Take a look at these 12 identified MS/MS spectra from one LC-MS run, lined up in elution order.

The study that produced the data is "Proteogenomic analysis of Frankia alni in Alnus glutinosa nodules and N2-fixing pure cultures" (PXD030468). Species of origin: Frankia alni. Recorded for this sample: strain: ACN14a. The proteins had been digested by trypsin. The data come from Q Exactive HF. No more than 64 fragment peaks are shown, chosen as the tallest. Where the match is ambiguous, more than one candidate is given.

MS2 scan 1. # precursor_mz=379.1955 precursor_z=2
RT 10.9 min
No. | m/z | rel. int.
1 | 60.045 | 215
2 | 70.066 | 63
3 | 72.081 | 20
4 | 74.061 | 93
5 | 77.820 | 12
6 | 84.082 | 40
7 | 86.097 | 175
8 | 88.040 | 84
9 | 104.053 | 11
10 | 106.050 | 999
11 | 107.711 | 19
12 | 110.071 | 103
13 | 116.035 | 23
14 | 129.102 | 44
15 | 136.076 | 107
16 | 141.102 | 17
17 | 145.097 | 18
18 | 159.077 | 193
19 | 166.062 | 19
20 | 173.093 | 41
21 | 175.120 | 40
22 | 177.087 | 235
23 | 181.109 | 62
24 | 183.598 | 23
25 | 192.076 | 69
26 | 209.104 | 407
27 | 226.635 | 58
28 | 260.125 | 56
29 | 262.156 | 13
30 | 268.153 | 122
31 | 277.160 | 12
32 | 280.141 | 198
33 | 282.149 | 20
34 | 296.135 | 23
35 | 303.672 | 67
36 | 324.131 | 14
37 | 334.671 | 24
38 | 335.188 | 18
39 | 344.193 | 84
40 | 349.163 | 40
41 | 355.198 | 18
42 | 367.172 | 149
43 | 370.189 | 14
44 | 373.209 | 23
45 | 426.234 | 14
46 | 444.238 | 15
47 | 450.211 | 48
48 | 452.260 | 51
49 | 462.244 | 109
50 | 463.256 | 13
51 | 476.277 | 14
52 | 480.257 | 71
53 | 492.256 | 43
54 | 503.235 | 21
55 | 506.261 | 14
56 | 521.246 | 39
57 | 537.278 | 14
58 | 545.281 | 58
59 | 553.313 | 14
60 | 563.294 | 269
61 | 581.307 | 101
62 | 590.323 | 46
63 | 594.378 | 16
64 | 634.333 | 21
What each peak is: 106.050 -> y1 +S, 177.087 -> y2 +A, 209.104 -> b2 +AH, 280.141 -> b3 +A, 367.172 -> b4 +S, 480.257 -> b5 +L, 581.307 -> b6 +T, 88.040 -> y1-H2O, 159.077 -> y2-H2O, 260.125 -> y3-H2O, 373.209 -> y4-H2O, 334.671 -> y7-H2O++, 349.163 -> b4-H2O, 462.244 -> b5-H2O, 563.294 -> b6-H2O, 282.149 -> b6-H2O++, 634.333 -> b7-H2O, 181.109 -> a2, 452.260 -> a5, 553.313 -> a6, 370.189 -> p-H2O++, 145.097 -> int. TA-CO, 173.093 -> int. TA, 296.135 -> int. HAS, 60.045 -> immonium S, 74.061 -> immonium T, 86.097 -> immonium L/I, 110.071 -> immonium H
Peptide call: AHASLTAS (secure, 98%)
Monoisotopic mass: 756.3766 Da; Precursor neutral mass: 756.376 Da; Order not shown by the fragments: A1-H2

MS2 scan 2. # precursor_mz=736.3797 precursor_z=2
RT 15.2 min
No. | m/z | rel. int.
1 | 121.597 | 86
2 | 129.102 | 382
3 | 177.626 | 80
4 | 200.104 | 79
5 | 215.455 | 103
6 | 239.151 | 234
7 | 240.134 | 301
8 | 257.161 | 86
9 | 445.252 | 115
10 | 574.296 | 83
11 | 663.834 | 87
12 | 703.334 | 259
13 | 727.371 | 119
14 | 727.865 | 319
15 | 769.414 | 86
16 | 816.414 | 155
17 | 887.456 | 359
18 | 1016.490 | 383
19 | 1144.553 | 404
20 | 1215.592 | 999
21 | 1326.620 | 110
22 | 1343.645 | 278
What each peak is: 445.252 -> y4, 574.296 -> y5 +E, 703.334 -> y6 +E, 816.414 -> y7 +I, 887.456 -> y8 +A, 1016.490 -> y9 +E, 1144.553 -> y10 +Q, 1215.592 -> y11 +A, 1343.645 -> y12 +Q, 257.161 -> b2 +KQ, 769.414 -> b7, 1326.620 -> y12-NH3, 239.151 -> b2-H2O, 240.134 -> b2-NH3, 727.371 -> p-H2O++, 727.865 -> p-NH3++, 200.104 -> int. QA
Peptide call: KQAQEAIEEQAAR (secure, 99%)
Monoisotopic mass: 1470.7427 Da; Precursor neutral mass: 1470.745 Da; Order not shown by the fragments: Q10-R13

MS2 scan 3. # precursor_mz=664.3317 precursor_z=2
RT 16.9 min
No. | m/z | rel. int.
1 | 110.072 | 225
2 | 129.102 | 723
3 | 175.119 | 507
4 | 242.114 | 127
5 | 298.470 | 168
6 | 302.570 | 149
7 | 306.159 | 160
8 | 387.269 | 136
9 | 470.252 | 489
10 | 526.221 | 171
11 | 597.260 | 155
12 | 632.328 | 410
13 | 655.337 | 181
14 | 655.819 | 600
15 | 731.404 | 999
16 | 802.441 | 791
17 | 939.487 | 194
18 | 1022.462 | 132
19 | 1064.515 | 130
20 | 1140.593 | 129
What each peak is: 175.119 -> y1 +R, 387.269 -> y3 +LV, 731.404 -> y7, 802.441 -> y8 +A, 939.487 -> y9 +H, 470.252 -> y9++, 526.221 -> b5, 597.260 -> b6 +A, 242.114 -> b3-H2O, 655.337 -> p-H2O++, 655.819 -> p-NH3++, 110.072 -> immonium H
Peptide call: STAEHAGTADLVR (probable, 90%)
Monoisotopic mass: 1326.6528 Da; Precursor neutral mass: 1326.649 Da; Order not shown by the fragments: S1-E4, G7-D10, L11-V12

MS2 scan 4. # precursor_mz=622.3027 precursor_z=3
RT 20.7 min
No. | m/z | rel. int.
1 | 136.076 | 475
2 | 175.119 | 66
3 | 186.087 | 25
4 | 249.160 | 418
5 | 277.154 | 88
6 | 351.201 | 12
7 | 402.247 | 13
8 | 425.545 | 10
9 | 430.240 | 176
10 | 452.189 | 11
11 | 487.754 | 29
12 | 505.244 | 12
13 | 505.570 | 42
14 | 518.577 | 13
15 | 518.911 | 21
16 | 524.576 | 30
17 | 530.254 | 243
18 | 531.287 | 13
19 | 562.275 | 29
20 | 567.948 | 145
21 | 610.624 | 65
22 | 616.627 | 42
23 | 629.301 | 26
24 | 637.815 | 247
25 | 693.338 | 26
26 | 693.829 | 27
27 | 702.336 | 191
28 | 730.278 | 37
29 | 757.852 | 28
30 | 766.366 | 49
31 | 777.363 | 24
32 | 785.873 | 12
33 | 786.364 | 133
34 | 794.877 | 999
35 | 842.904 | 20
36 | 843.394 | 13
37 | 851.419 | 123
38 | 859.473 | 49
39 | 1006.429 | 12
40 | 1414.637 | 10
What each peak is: 175.119 -> y1 +R, 402.247 -> y3 +VQ, 531.287 -> y4 +E, 859.473 -> y7 +TAR, 430.240 -> y7++, 487.754 -> y8++ +D, 637.815 -> y10++ +HY, 702.336 -> y11++ +E, 766.366 -> y12++ +Q, 794.877 -> y13++ +G, 530.254 -> y13+++, 851.419 -> y14++ +L, 567.948 -> y14+++, 277.154 -> b2 +YL, 1006.429 -> b8, 629.301 -> y10-NH3++, 693.338 -> y11-H2O++, 693.829 -> y11-NH3++, 757.852 -> y12-NH3++, 785.873 -> y13-H2O++, 786.364 -> y13-NH3++, 842.904 -> y14-NH3++, 249.160 -> a2, 616.627 -> p-NH3+++, 186.087 -> int. GQ, 452.189 -> int. GQEH, 136.076 -> immonium Y
Peptide call: YLGQEHYDTAREVQR (secure, 99%)
Monoisotopic mass: 1863.8864 Da; Precursor neutral mass: 1863.886 Da; Order not shown by the fragments: H6-Y7, T9-R11, V13-Q14

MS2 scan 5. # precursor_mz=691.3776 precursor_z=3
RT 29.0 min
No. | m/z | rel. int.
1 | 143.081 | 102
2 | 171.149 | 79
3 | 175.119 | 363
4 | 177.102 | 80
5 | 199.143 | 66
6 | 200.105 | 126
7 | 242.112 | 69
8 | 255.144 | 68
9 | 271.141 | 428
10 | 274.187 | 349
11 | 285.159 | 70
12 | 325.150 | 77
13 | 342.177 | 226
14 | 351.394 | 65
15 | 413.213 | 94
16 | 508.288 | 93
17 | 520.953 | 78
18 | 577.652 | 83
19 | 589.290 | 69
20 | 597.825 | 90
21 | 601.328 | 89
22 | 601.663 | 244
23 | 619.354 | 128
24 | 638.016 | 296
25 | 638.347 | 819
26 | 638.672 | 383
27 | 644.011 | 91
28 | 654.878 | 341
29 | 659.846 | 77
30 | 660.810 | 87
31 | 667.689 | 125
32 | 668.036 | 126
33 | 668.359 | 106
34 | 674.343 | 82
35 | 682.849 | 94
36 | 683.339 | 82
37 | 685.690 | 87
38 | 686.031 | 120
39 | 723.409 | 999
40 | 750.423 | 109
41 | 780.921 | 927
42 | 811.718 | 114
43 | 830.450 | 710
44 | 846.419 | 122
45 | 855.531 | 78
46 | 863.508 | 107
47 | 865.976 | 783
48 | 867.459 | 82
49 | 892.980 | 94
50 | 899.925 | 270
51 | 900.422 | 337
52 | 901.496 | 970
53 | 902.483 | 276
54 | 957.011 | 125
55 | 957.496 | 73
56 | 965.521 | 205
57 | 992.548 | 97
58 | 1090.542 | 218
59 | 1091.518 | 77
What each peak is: 175.119 -> y1 +R, 619.354 -> y13++, 654.878 -> y14++ +A, 723.409 -> y15++ +H, 780.921 -> y16++ +D, 830.450 -> y17++ +V, 865.976 -> y18++ +A, 901.496 -> y19++ +A, 601.328 -> y19+++, 965.521 -> y20++ +Q, 143.081 -> b2 +AA, 271.141 -> b3 +Q, 342.177 -> b4 +A, 413.213 -> b5 +A, 1091.518 -> b12, 892.980 -> y19-NH3++, 957.011 -> y20-NH3++, 325.150 -> b4-NH3, 685.690 -> p-NH3+++, 200.105 -> int. AQ
Peptide call: AAQAAVDHANAALGGVGGRPLR (probable, 90%)
Monoisotopic mass: 2071.1035 Da; Precursor neutral mass: 2071.111 Da; Order not shown by the fragments: N10-A12, L13-L21

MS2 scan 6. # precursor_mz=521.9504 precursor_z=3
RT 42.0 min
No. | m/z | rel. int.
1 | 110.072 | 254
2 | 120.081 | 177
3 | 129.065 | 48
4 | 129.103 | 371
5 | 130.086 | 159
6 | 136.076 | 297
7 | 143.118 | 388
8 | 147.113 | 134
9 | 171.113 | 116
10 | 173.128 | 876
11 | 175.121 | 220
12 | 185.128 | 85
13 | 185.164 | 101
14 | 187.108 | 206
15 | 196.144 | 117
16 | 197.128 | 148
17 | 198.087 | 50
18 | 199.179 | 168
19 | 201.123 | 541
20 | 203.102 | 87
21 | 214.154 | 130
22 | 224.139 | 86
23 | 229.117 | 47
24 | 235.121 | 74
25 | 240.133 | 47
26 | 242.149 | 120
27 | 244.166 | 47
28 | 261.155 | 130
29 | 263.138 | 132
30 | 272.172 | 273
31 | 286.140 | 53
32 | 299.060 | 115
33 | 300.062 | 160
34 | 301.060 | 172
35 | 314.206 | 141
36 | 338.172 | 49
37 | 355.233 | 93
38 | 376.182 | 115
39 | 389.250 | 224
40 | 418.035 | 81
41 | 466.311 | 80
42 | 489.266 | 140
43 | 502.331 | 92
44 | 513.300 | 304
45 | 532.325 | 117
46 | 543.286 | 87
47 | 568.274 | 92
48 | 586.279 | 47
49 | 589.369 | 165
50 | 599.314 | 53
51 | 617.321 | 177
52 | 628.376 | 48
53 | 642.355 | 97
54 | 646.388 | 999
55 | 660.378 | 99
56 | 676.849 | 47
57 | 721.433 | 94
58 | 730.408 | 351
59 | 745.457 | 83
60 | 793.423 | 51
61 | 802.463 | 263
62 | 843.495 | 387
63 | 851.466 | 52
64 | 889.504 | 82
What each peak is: 175.121 -> y1 +R, 389.250 -> y3 +TL, 502.331 -> y4 +I, 589.369 -> y5 +S, 646.388 -> y6 +G, 745.457 -> y7 +V, 889.504 -> y9 +GS, 203.102 -> b2 +TT, 628.376 -> y6-H2O, 286.140 -> b3-H2O, 586.279 -> b6-H2O
Peptide call: TTTNSVAGSVGSITLR (secure, 99%)
Monoisotopic mass: 1562.8264 Da; Precursor neutral mass: 1562.829 Da; Order not shown by the fragments: T3-A7, G8-S9, T14-L15

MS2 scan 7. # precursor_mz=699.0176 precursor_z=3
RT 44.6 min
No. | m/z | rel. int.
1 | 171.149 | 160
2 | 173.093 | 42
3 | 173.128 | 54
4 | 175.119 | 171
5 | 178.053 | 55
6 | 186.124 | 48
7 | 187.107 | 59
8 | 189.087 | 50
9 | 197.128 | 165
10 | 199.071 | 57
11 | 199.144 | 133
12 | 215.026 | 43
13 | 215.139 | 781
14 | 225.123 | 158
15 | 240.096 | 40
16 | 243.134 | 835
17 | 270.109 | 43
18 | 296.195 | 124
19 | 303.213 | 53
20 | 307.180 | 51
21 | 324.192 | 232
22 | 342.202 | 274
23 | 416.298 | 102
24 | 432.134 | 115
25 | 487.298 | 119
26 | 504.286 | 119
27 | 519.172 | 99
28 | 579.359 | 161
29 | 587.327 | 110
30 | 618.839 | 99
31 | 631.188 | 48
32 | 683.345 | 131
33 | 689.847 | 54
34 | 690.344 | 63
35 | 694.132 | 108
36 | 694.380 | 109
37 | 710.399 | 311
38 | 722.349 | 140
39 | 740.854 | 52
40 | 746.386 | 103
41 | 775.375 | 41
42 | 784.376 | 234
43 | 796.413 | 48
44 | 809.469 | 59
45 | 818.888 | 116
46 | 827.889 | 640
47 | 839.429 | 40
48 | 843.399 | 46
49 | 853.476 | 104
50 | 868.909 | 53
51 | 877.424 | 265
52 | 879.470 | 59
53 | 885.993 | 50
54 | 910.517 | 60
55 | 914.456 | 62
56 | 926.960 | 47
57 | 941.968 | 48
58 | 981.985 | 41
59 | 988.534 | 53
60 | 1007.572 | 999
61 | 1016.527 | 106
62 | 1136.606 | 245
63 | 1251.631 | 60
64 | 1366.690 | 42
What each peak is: 303.213 -> y2 +RK, 416.298 -> y3 +L, 579.359 -> y4 +Y, 710.399 -> y5 +M, 809.469 -> y6 +V, 910.517 -> y7 +T, 1007.572 -> y8 +P, 504.286 -> y8++, 1136.606 -> y9 +E, 1251.631 -> y10 +D, 683.345 -> y11++ +N, 740.854 -> y12++ +D, 784.376 -> y13++ +S, 827.889 -> y14++ +S, 877.424 -> y15++ +V, 926.960 -> y16++ +V, 243.134 -> b2 +EL, 342.202 -> b3 +V, 775.375 -> y13-H2O++, 818.888 -> y14-H2O++, 868.909 -> y15-NH3++, 225.123 -> b2-H2O, 324.192 -> b3-H2O, 215.139 -> a2, 171.149 -> int. VV-CO, 187.107 -> int. VS, 199.144 -> int. VV, 432.134 -> int. SDND
Peptide call: ELVVSSDNDEPTVMYLRK (secure, 99%)
Monoisotopic mass: 2094.0303 Da; Precursor neutral mass: 2094.031 Da; Order not shown by the fragments: E1-L2, R17-K18

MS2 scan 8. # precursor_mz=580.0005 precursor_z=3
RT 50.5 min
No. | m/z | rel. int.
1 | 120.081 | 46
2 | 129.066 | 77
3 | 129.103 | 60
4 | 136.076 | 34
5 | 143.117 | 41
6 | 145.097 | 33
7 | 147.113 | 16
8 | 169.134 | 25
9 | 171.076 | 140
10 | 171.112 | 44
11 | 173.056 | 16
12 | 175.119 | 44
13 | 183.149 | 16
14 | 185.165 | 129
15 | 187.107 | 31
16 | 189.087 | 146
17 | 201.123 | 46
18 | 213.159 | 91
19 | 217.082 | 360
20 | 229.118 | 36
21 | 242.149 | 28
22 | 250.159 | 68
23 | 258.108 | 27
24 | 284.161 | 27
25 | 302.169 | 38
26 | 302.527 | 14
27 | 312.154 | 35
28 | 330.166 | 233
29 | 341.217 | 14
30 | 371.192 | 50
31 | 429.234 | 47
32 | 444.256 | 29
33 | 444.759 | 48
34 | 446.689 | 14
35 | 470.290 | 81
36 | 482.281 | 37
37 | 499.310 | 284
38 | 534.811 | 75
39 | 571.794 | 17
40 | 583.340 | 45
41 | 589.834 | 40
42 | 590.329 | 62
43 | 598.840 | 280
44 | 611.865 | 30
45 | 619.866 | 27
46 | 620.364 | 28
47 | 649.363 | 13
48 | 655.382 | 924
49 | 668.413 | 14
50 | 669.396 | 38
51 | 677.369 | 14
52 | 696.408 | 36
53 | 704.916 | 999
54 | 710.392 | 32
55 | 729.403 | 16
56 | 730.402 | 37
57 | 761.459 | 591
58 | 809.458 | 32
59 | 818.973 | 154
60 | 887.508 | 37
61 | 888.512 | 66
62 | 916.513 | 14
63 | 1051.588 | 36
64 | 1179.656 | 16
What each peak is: 187.107 -> y2 +PA, 499.310 -> y4 +RR, 250.159 -> y4++, 470.290 -> y8++, 534.811 -> y9++ +E, 598.840 -> y10++ +Q, 655.382 -> y11++ +I, 704.916 -> y12++ +V, 761.459 -> y13++ +I, 818.973 -> y14++ +D, 217.082 -> b2 +TD, 330.166 -> b3 +I, 429.234 -> b4 +V, 482.281 -> y4-NH3, 710.392 -> y6-NH3, 809.458 -> y7-NH3, 1051.588 -> y9-NH3, 1179.656 -> y10-NH3, 589.834 -> y10-H2O++, 590.329 -> y10-NH3++, 696.408 -> y12-NH3++, 312.154 -> b3-H2O, 189.087 -> a2, 302.169 -> a3, 185.165 -> int. IV-CO, 201.123 -> int. DI-CO, 213.159 -> int. IV, 229.118 -> int. DI, 242.149 -> int. IQ, 258.108 -> int. QE, 341.217 -> int. VIQ, 371.192 -> int. IQE
Peptide call: TDIVIQEIVIDRRPA (secure, 99%)
Monoisotopic mass: 1736.9785 Da; Precursor neutral mass: 1736.980 Da; Order not shown by the fragments: I8-D11, P14-A15

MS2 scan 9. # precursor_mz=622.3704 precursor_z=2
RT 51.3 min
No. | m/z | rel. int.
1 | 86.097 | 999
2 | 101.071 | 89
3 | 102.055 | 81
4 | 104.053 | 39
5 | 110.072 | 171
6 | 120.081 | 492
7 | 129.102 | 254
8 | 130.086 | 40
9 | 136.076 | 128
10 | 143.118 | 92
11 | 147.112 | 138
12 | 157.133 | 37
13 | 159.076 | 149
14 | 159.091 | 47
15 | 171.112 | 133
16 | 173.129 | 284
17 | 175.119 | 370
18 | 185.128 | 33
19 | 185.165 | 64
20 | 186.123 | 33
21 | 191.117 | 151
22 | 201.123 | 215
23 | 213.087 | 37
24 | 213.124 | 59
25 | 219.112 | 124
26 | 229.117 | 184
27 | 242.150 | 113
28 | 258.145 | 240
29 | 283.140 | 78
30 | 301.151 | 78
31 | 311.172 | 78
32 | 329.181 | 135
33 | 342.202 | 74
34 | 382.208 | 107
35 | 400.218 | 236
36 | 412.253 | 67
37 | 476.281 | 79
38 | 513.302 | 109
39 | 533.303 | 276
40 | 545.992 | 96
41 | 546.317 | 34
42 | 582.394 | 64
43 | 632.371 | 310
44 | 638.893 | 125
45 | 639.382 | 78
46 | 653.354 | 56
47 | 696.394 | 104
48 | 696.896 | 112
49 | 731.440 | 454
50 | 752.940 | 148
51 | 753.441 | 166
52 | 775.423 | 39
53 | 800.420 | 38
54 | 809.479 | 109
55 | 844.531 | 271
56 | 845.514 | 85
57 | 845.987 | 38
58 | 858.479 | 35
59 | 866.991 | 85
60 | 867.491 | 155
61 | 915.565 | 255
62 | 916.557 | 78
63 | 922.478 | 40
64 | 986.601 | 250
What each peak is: 175.119 -> y1 +R, 476.281 -> y4 +SIT, 533.303 -> y5 +G, 632.371 -> y6 +V, 731.440 -> y7 +V, 844.531 -> y8 +I, 915.565 -> y9 +A, 986.601 -> y10 +A, 159.076 -> b2 +SA, 258.145 -> b3 +V, 329.181 -> b4 +A, 400.218 -> b5 +A, 513.302 -> b6 +I, 311.172 -> b4-H2O, 382.208 -> b5-H2O, 143.118 -> int. AV-CO, 157.133 -> int. AI-CO, 171.112 -> int. AV, 173.129 -> int. SI-CO, 185.128 -> int. AI, 201.123 -> int. SI, 242.150 -> int. AVA, 86.097 -> immonium L/I
Peptide call: SAVAAIVVGSITR (secure, 99%)
Monoisotopic mass: 1242.7296 Da; Precursor neutral mass: 1242.726 Da; Order not shown by the fragments: S1-A2, S10-T12

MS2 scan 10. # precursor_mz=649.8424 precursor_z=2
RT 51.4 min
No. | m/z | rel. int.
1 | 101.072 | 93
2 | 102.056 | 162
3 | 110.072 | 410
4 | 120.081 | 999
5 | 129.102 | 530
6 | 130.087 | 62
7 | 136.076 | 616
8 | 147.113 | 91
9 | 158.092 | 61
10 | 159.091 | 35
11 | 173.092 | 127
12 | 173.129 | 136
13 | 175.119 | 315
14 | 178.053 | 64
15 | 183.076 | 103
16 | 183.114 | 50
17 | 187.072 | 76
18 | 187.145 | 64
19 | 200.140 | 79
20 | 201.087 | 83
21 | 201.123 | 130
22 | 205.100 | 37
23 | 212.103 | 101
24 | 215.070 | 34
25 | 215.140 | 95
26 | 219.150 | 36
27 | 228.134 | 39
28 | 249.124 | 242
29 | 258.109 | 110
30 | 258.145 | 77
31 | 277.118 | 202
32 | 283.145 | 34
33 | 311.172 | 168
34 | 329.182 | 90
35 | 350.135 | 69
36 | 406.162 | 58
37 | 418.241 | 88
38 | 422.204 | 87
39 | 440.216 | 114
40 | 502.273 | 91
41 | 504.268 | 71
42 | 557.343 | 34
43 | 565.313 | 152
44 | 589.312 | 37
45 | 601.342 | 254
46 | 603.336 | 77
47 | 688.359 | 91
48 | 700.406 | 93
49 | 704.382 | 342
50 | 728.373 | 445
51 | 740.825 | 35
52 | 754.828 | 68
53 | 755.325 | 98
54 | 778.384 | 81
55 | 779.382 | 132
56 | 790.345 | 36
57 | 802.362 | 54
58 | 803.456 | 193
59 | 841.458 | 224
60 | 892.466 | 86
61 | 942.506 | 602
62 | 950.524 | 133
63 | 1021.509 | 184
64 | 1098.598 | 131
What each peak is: 175.119 -> y1 +R, 418.241 -> y4 +SGV, 565.313 -> y5 +F, 728.373 -> y6 +Y, 841.458 -> y7 +L, 942.506 -> y8 +T, 1098.598 -> y10 +GV, 201.087 -> b2 +EA, 258.109 -> b3 +G, 158.092 -> y1-NH3, 183.076 -> b2-H2O, 440.216 -> b5-H2O, 102.056 -> a1, 173.092 -> a2, 173.129 -> int. VT-CO, 183.114 -> int. VT-H2O, 187.145 -> int. TL-CO, 201.123 -> int. VT, 215.140 -> int. TL, 228.134 -> int. AGV, 258.145 -> int. GVT, 329.182 -> int. AGVT, 120.081 -> immonium F, 136.076 -> immonium Y
Peptide call: EAGVTLYFSGVR (secure, 99%)
Monoisotopic mass: 1297.6667 Da; Precursor neutral mass: 1297.670 Da; Order not shown by the fragments: E1-A2, S9-V11

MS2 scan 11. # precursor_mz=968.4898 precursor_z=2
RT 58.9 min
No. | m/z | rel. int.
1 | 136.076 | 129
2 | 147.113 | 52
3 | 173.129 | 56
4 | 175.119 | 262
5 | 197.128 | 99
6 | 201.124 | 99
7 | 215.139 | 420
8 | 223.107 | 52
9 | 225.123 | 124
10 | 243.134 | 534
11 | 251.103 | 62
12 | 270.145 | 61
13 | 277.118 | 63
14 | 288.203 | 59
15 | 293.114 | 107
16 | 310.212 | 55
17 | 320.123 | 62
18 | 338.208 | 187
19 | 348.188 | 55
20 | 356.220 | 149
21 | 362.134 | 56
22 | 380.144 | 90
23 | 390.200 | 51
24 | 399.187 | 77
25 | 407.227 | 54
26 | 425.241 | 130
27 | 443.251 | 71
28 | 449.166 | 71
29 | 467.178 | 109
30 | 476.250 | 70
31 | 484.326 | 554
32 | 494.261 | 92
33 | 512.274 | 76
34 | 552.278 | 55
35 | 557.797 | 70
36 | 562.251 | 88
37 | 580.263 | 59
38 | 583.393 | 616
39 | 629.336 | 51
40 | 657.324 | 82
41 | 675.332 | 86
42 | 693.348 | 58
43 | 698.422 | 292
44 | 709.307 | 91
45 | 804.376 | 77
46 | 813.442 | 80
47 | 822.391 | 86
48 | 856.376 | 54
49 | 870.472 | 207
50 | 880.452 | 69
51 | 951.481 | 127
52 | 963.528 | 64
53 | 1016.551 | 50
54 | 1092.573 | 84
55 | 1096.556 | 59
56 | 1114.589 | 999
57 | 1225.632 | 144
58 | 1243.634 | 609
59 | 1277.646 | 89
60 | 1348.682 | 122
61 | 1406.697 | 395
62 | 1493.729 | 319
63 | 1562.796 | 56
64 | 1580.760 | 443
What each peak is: 175.119 -> y1 +R, 288.203 -> y2 +I, 484.326 -> y4 +PV, 583.393 -> y5 +V, 698.422 -> y6 +D, 813.442 -> y7 +D, 870.472 -> y8 +G, 1114.589 -> y10 +FP, 557.797 -> y10++, 1243.634 -> y11 +E, 1406.697 -> y12 +Y, 1493.729 -> y13 +S, 1580.760 -> y14 +S, 243.134 -> b2 +EL, 356.220 -> b3 +L, 443.251 -> b4 +S, 693.348 -> b6 +SY, 822.391 -> b7 +E, 1225.632 -> y11-H2O, 225.123 -> b2-H2O, 338.208 -> b3-H2O, 425.241 -> b4-H2O, 512.274 -> b5-H2O, 675.332 -> b6-H2O, 804.376 -> b7-H2O, 215.139 -> a2, 173.129 -> int. LS-CO, 197.128 -> int. VP, 201.124 -> int. LS, 223.107 -> int. SY-CO, 251.103 -> int. SY, 277.118 -> int. EF, 293.114 -> int. YE, 310.212 -> int. PVI, 362.134 -> int. SYE-H2O, 380.144 -> int. SYE, 467.178 -> int. SSYE, 136.076 -> immonium Y
Peptide call: ELLSSYEFPGDDVPVIR (secure, 98%)
Monoisotopic mass: 1934.9626 Da; Precursor neutral mass: 1934.965 Da; Order not shown by the fragments: E1-L2, F8-P9, P14-V15

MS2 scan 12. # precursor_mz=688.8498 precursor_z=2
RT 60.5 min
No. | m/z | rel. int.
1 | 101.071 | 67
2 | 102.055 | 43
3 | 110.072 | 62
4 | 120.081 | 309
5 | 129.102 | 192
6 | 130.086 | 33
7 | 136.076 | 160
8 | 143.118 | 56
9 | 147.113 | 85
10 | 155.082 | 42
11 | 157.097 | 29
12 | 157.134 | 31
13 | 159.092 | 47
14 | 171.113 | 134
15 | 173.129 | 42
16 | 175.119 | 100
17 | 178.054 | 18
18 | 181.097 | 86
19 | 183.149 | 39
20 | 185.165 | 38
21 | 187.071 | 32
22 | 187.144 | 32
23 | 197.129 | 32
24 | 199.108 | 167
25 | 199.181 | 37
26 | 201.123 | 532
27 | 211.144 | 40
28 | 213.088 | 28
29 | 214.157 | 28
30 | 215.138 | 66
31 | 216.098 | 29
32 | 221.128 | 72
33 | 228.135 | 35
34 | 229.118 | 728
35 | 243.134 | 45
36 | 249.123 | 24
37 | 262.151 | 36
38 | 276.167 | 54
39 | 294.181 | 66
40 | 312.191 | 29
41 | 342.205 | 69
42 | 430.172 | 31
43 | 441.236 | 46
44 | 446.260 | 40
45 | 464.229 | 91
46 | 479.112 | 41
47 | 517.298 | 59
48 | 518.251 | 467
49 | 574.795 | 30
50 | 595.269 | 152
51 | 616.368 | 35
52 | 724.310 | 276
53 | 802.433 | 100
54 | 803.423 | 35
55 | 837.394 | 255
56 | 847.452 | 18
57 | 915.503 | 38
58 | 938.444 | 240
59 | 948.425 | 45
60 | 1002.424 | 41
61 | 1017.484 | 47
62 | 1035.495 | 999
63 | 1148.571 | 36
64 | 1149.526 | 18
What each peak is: 175.119 -> y1 +R, 262.151 -> y2 +S, 464.229 -> y4 +AM, 595.269 -> y5 +M, 724.310 -> y6 +E, 837.394 -> y7 +I, 938.444 -> y8 +T, 1035.495 -> y9 +P, 518.251 -> y9++, 1148.571 -> y10 +L, 574.795 -> y10++, 229.118 -> b2 +DL, 342.205 -> b3 +L, 1017.484 -> y9-H2O, 201.123 -> a2, 171.113 -> int. PT-CO, 181.097 -> int. PT-H2O, 183.149 -> int. LP-CO, 187.144 -> int. TI-CO, 197.129 -> int. TI-H2O, 199.108 -> int. PT, 211.144 -> int. LP, 215.138 -> int. TI, 243.134 -> int. IE, 294.181 -> int. LPT-H2O, 312.191 -> int. LPT, 441.236 -> int. PTIE, 102.055 -> immonium E
Peptide call: DLLPTIEMAMSR (secure, 99%)
Monoisotopic mass: 1375.6840 Da; Precursor neutral mass: 1375.685 Da; Order not shown by the fragments: D1-L2, A9-M10